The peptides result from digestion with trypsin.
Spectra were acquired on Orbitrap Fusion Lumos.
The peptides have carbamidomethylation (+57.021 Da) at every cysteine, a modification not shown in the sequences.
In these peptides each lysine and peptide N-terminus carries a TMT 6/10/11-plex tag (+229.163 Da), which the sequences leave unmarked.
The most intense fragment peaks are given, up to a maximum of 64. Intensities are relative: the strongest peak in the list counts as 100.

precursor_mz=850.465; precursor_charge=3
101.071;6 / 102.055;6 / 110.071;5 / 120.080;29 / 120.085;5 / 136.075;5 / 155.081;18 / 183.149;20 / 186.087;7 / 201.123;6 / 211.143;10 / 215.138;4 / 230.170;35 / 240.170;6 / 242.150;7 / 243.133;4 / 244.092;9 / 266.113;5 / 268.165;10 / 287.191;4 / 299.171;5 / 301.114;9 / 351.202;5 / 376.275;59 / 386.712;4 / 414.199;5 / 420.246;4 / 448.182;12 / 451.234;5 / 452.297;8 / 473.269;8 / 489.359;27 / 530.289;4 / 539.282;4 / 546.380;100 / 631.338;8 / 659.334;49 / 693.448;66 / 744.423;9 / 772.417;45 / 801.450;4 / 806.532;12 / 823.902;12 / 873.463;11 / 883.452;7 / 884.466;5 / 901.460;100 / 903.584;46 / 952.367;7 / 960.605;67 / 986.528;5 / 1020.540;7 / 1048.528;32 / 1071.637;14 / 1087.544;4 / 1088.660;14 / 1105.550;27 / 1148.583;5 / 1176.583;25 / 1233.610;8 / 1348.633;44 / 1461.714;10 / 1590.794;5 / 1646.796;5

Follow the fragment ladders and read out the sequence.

The precursor's neutral mass is 2548.373 Da, given m/z 850.465 and charge 3+.

Here is the y series, read from the C-terminus and starting from water plus a proton (19.018):
y1 376.275: +357.257 = K(+229.16)
y2 489.359: +113.084 = L/I
y3 546.380: +57.021 = G
y4 693.448: +147.068 = F
y5 806.532: +113.084 = L/I
y6 903.584: +97.052 = P
y7 960.605: +57.021 = G
y8 1088.660: +128.055 = Q
Beyond the last y ion, up to the whole peptide (MH+): 1460.72 = an open gap

Start at 1.007 (a proton) and follow the b series from the N-terminus:
b1 287.191: +286.184 = G with the terminal +229.16
b2 473.269: +186.078 = W
b3 530.289: +57.020 = G
b4 659.334: +129.045 = E
b5 772.417: +113.083 = L/I
b6 901.460: +129.043 = E
b7 1048.528: +147.068 = F
b8 1105.550: +57.022 = G
b9 1176.583: +71.033 = A
b10 1233.610: +57.027 = G
b11 1348.633: +115.023 = D
b12 1461.714: +113.081 = L/I
b14 1646.796: +185.082 = a mass that would fit A + N, or G + Q

We match the spectrum to GWGELEFGAGDLQGPLFGLK, calculated mass 2548.373 Da. Caveat: nothing in these steps tells L from I.

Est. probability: 0.99
Interpreted peaks:
101.071 → imm(Q)
102.055 → imm(E)
120.080 → imm(F)
155.081 → int. GP
183.149 → int. PL-CO
186.087 → int. QG
211.143 → int. PL
215.138 → int. EL-CO
230.170 → cleaved tag
242.150 → int. LQ
243.133 → int. EL
244.092 → int. AGD
268.165 → int. GPL
287.191 → b1
299.171 → int. LQG
301.114 → int. GAGD
376.275 → y1
414.199 → int. GDLQ
452.297 → y6 2+
473.269 → b2
489.359 → y2
530.289 → b3
546.380 → y3
631.338 → a4
659.334 → b4
693.448 → y4
744.423 → a5
772.417 → b5
806.532 → y5
873.463 → a6
883.452 → b6-H2O
901.460 → b6
903.584 → y6
960.605 → y7
1020.540 → a7
1048.528 → b7
1071.637 → y8-NH3
1087.544 → b8-H2O
1088.660 → y8
1105.550 → b8
1176.583 → b9
1233.610 → b10
1348.633 → b11
1461.714 → b12
1646.796 → b14